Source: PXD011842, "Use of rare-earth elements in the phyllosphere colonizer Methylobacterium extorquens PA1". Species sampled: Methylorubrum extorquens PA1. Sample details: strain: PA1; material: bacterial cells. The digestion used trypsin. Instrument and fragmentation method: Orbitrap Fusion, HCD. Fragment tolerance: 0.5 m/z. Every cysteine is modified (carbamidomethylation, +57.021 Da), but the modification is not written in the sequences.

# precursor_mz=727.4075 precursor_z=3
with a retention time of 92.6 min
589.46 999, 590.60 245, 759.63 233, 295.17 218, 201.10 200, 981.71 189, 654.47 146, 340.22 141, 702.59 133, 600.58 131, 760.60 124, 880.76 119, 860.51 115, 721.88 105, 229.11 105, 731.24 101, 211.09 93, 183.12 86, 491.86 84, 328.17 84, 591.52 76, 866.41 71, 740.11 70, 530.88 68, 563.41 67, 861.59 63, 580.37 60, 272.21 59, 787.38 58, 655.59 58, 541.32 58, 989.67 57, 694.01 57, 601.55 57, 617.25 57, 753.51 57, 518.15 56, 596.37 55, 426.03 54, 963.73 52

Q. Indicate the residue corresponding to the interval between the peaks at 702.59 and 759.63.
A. gap=57.04; residue=glycine (G); residue mass=57.02

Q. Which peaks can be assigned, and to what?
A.
mz,ion
589.46,y5
295.17,y5²⁺
702.59,y6
759.63,y7
860.51,y8
989.67,y9
600.58,y11²⁺
229.11,b2
328.17,b3
541.32,b5
654.47,b6
981.71,b9
596.37,b11²⁺
740.11,b14²⁺
963.73,b9-H2O
530.88,b10-H2O²⁺
731.24,b14-H2O²⁺
201.10,a2
211.09,b2-H2O or y3²⁺
880.76,b17²⁺ or b8
721.88,precursor-H2O³⁺
590.60,y5 13C
655.59,b6 13C
760.60,y7 13C
861.59,y8 13C

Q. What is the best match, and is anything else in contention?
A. DLVGRLPETPLETGIPAFVR
Certainty: 0.99
Other candidates: none

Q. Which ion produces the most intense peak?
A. It is y5 at m/z 589.46: the last 5 residues (PAFVR), charge 1+.

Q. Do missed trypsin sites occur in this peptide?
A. Total missed: 1 (after R5).

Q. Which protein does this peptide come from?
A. NAD-dependent epimerase/dehydratase family protein (KEC54_16825, A0AAX3WAU5), residues 309 to 328; the same sequence is also encoded elsewhere (other genes: 2).

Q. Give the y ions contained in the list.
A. y5, y6, y7, y8, y9 and y11.